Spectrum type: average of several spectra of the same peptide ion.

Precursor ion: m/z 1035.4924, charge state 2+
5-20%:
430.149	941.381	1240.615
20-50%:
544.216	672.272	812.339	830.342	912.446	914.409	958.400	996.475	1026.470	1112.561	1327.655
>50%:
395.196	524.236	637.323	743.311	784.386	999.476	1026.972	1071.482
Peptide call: LEEGDQASQISQFLEGYR (prob. 99%)
Formula: C89H136N24O33; Explained intensity: 97%
Annotated peaks:
395.196 y3
430.149 int(EGDQ)
524.236 y4
544.216 b5
637.323 y5
672.272 b6
743.311 b7
784.386 y6
812.339 b8-18
830.342 b8
912.446 y7
914.409 y16(2+)
941.381 b9-17
958.400 b9
999.476 y8
1026.470 p-18(2+)
1026.972 p-17(2+)
1071.482 b10
1112.561 y9
1240.615 y10
1327.655 y11

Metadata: Biological source: Zea mays. Fragmentation mode: CID.